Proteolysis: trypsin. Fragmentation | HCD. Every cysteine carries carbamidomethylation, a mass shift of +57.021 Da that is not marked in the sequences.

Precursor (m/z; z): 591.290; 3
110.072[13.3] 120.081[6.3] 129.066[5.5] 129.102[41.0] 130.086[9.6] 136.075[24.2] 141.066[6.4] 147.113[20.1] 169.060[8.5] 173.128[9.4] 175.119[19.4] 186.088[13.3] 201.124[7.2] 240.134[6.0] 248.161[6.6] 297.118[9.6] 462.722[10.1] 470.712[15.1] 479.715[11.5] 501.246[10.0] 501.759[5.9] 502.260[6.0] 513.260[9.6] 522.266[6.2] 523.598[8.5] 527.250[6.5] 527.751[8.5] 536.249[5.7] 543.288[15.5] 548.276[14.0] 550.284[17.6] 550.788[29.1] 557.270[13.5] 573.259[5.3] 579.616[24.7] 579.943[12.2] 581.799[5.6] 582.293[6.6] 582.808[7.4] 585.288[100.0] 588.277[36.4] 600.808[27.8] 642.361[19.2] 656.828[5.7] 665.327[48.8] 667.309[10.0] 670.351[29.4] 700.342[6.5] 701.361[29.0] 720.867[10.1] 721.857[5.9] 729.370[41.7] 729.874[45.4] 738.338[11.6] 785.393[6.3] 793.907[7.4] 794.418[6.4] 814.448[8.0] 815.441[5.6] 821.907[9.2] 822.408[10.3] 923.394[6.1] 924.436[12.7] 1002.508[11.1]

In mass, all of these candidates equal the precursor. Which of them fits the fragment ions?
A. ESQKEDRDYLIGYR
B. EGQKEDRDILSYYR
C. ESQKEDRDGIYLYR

Option B. Matched fragment ions of the b and y series: 2 for A, 12 for B and 2 for C.

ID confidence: firm, 99%
Fragment ions: 136.08 [Y immonium], 169.06 [b2-H2O], 173.13 [internal LS-CO], 175.12 [y1], 186.09 [internal GQ], 201.12 [internal LS], 297.12 [b3-H2O], 470.71 [b8-H2O++], 479.72 [b8++], 501.25 [y3], 527.25 [b9-H2O++], 527.75 [b9-NH3++], 536.25 [b9++], 543.29 [y8++], 548.28 [y13+++], 585.29 [precursor-H2O+++], 588.28 [y4], 600.81 [y9++], 665.33 [y10++], 701.36 [y5], 720.87 [y11-NH3++], 729.37 [y11++], 729.87 [y11++ 13C], 814.45 [y6], 821.91 [y13++], 822.41 [y13++ 13C]